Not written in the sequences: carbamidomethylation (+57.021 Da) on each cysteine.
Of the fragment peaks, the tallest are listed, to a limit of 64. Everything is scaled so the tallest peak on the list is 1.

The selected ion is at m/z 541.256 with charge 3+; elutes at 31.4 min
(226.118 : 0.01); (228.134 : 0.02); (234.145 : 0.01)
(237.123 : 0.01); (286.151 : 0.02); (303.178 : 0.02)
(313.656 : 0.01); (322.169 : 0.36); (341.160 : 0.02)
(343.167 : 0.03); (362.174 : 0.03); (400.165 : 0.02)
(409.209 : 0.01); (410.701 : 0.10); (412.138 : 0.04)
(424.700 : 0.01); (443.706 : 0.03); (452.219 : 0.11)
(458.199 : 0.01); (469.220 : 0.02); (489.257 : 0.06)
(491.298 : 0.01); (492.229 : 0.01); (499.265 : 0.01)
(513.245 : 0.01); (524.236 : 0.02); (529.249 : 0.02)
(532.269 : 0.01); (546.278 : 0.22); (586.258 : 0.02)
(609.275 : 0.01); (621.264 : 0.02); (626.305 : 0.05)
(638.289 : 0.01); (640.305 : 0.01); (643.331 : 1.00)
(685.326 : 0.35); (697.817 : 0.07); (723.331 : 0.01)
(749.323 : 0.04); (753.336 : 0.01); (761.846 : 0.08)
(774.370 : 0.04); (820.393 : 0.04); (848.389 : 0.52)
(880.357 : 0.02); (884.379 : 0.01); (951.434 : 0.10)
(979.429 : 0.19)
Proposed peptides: {"VQDRADYMPGWQR": "99%"}
Mods: none | Elemental formula: C70H104N22O21S | Intensity explained: 84% | Precursor neutral mass: 1620.746 Da | Order taken from the database: A5-D6, Q12-R13
Matched peaks:
643.331  y5
848.389  b7
322.169  y5++
685.326  b6
546.278  y4
979.429  b8
951.434  a8
761.846  y12++
697.817  y11++
489.257  y3
626.305  y5-NH3
820.393  a7
774.370  y6
303.178  y2
341.160  int PGW
469.220  y7++
529.249  y4-NH3
228.134  b2
286.151  y2-NH3
753.336  y12-NH3++
458.199  int DRAD
640.305  y10++
313.656  y5-NH3++
424.700  b7++
499.265  b4

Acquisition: The specimen is from Thermochaetoides thermophila. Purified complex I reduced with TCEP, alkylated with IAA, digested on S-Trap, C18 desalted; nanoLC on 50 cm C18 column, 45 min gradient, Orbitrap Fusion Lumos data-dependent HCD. Sample conditions: material: purified mitochondrial complex I. Peptides were produced with trypsin as the protease. Recorded with HCD fragmentation (instrument: Orbitrap Fusion Lumos).